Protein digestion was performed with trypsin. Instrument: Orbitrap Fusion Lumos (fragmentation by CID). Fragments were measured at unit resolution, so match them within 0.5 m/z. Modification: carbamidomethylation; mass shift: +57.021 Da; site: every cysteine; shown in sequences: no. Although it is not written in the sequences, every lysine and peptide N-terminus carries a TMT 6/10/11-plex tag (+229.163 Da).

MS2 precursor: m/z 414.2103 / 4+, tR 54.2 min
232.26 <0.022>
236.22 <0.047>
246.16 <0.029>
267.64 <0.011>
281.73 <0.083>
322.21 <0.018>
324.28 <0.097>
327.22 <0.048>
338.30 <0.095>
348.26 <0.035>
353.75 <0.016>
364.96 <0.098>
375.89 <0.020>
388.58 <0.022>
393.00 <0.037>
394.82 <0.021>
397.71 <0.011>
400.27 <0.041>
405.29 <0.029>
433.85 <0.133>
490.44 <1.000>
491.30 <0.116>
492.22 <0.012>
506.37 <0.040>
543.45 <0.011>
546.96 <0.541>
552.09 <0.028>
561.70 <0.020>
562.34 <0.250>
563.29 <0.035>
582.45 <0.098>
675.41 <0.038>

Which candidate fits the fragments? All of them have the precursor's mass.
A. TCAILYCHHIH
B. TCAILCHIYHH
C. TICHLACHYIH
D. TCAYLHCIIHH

TCAILCHIYHH, choice B. b and y ion matches: 11 for A, 13 for B, 4 for C and 6 for D.

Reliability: 0.99
Ions assigned:
  490.44 y7 2+
  546.96 y8 2+
  562.34 b3
  433.85 y6 2+
  364.96 y8 3+
  582.45 y9 2+
  338.30 b4 2+
  281.73 b3 2+
  675.41 b4
  563.29 b3 isotope
  394.82 b5 2+